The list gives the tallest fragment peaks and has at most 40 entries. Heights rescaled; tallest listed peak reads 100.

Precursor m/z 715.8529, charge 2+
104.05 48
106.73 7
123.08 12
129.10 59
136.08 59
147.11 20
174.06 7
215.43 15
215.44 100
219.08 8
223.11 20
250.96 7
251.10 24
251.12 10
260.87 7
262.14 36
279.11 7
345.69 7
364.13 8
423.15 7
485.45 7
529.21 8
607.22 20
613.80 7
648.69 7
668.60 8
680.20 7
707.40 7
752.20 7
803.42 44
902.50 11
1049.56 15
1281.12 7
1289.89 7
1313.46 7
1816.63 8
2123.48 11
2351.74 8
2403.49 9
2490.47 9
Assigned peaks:
104.05 → immonium M
129.10 → y1-H2O+
136.08 → immonium Y
147.11 → y1+
223.11 → a2+
251.10 → b2+
364.13 → b3-H2O+
529.21 → b4+
803.42 → y7+
902.50 → y8+
1049.56 → y9+
Proposed sequence: YSMFVNDGKIEK [0.90]
Modifications: none; Elemental formula: C64H99N15O20S; Theoretical neutral mass: 1429.6912 Da; Cleavages seen: 5 of 11; Taxon: Synechocystis sp.; Residues whose order the peaks leave open: Y1-S2, N6-E11

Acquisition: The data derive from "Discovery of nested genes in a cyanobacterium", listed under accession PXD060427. Species: Synechocystis sp. PCC 6803. The study combined ribosome profiling and deep proteomics to identify nested genes in the cyanobacterium Synechocystis sp. PCC 6803. FLAG-tagged proteins, including nested-gene products and their host-gene products, with sfGFP-FLAG as control, were expressed from a rhamnose-inducible plasmid and subjected to anti-FLAG co-immunoprecipitation in triplicate. The enzyme used for digestion was trypsin. Mass spectrometer used: Q Exactive HF. Multiply charged fragments may be listed at their singly charged m/z, since the data were charge-deconvoluted.